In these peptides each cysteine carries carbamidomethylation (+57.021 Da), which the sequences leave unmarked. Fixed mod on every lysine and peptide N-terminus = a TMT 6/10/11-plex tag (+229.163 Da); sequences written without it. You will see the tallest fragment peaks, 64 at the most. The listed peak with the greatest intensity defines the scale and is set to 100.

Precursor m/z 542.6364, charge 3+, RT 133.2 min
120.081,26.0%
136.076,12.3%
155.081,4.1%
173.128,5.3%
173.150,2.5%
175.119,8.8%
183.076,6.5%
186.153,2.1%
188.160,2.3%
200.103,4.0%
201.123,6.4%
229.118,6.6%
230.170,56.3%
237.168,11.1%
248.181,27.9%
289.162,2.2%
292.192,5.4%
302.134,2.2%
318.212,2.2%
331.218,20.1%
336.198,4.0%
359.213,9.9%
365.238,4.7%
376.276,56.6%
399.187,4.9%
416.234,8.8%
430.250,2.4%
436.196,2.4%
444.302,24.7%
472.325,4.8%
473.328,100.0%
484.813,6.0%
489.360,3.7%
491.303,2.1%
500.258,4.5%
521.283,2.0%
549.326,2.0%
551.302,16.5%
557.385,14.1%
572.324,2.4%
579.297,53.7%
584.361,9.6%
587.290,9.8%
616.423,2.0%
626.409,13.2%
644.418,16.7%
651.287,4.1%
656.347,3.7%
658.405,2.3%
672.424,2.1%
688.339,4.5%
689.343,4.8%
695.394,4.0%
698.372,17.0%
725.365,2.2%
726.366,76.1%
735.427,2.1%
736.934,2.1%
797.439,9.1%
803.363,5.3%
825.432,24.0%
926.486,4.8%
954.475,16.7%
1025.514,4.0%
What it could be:
1. Q[Deamidated]GYFVEAQPK, secure, 99%
Chemical formula: C70[13C]8H118N14[15N]2O21
Monoisotopic mass: 1624.8867 Da
Intensity explained: 70%
Bond coverage: 9 of 9
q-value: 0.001
Protein's organism: Homo sapiens
Measured neutral mass: 1624.887 Da
Matched peaks:
120.081,imm(F)
136.076,imm(Y)
200.103,internal-AQ
201.123,internal-VE-CO
229.118,internal-VE
230.170,intact tag
237.168,y2^2
331.218,a1
359.213,b1
376.276,y1
416.234,b2
473.328,y2
551.302,a3
579.297,b3
584.361,y3-NH3
672.424,y4
698.372,a4
726.366,b4
797.439,a5
825.432,b5
926.486,a6
954.475,b6
1025.514,b7

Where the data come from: Sample species: Homo sapiens. The sample: material: lung tissue; clinical group: never-smoker lung adenocarcinoma without EGFR or ALK alteration; extract: tryptic peptides, high-pH reversed-phase fraction, global proteome; fraction: 10. The protease here was trypsin. MS instrument: Q Exactive | fragmentation: HCD.